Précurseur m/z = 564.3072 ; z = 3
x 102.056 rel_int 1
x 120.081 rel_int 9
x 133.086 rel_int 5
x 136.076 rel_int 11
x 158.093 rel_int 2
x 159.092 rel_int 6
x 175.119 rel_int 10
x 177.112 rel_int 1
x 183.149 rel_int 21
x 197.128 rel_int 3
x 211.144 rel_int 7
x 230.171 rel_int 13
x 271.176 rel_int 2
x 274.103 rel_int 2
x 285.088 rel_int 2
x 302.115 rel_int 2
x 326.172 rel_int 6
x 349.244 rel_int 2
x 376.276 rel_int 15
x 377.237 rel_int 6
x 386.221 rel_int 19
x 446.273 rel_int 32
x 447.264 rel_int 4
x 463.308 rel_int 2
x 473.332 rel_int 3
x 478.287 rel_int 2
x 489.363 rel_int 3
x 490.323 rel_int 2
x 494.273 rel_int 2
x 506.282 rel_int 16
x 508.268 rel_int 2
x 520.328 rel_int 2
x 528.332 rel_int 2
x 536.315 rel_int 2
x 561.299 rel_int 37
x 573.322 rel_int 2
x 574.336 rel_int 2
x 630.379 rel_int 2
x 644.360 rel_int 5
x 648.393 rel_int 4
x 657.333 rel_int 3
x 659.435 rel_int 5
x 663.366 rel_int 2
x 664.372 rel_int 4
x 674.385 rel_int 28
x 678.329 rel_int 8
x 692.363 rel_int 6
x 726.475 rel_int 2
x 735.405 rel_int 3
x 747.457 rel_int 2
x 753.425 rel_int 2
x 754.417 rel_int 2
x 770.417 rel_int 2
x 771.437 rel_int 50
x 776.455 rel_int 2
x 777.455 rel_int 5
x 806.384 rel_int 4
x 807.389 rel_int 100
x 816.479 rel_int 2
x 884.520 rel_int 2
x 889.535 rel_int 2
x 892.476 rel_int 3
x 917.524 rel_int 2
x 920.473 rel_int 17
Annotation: 175.119 y1 +R, 446.273 y4 +GTL, 561.299 y5 +D, 674.385 y6 +L, 771.437 y7 +P, 386.221 y7^2, 884.520 y8 +L, 377.237 b1 +(tmt)-F, 506.282 b2 +E, 692.363 b3 +W, 807.389 b4 +D, 920.473 b5 +L, 158.093 y1-17, 271.176 y2-17, 753.425 y7-18, 754.417 y7-17, 349.244 a1, 478.287 a2, 664.372 a3, 892.476 a5, 183.149 LP-28 internal, 211.144 LP internal, 274.103 DGT internal, 302.115 WD internal, 326.172 DLP internal, 102.056 imm. E, 120.081 imm. F, 159.092 imm. W, 230.171 tag ion
Proposed peptide: (tmt)-FEWDLPLDGTLR
Confidence: 99%
Other possibilities: none in contention
PTMs: a TMT 6/10/11-plex tag on the N-terminus; Formula: C76[13C]4H120N17[15N]O22; Share of listed intensity explained: 78%; Cleavages seen: 9 of 11; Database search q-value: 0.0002; Species: Rattus norvegicus

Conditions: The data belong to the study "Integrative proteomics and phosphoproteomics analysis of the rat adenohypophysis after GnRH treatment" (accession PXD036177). The biological material was derived from Rattus norvegicus. Experimental condition: material: adenohypophysis; multiplexed conditions: negative control and GnRH (gonadorelin) treated. Enzyme: trypsin. For these measurements the instrument was Q Exactive HF and fragmentation was done by HCD.